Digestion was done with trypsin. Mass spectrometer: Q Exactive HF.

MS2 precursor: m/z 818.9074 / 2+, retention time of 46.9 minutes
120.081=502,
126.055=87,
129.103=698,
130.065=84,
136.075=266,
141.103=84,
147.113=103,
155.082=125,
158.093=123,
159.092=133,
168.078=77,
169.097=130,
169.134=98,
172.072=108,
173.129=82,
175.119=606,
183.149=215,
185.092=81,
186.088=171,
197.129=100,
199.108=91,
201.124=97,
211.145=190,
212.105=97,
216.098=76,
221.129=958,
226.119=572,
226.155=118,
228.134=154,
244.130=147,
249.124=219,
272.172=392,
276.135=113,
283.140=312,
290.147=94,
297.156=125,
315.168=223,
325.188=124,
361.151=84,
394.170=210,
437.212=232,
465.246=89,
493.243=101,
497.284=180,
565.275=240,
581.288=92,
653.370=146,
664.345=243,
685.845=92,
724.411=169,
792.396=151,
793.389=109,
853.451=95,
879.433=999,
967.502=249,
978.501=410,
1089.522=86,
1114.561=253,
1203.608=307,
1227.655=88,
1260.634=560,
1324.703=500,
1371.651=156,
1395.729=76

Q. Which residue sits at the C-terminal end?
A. R, that is, arginine.

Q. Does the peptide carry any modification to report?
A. No, there is none to report.

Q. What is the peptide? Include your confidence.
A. TFQGPQVSQVQFDR
Confidence: firm

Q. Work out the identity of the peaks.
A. immonium F at 120.08, GP internal at 155.08, y1-NH3 at 158.09, y1 at 175.12, QG internal at 186.09, SQ internal at 216.10, a2 at 221.13, PQ internal at 226.12, QV internal at 228.13, b2 at 249.12, FQ internal at 276.14, QGP internal at 283.14, y2 at 290.15, QVS-H2O internal at 297.16, QVS internal at 315.17, PQV internal at 325.19, y3 at 437.21, y4 at 565.28, y5 at 664.35, y12-H2O(2+) at 685.85, y6 at 792.40, y7 at 879.43, y8 at 978.50, y9-NH3 at 1089.52, y10 at 1203.61, y11 at 1260.63, y12-NH3 at 1371.65

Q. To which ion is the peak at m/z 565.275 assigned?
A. The peak at m/z 565.275 is the ion y4, which here means the last 4 residues (QFDR), charge 1+.

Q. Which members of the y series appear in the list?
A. y1, y2, y3, y4, y5, y6, y7, y8, y10 and y11.

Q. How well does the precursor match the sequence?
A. The calculated value is m/z 818.9075, and the resulting error is -0.2 ppm.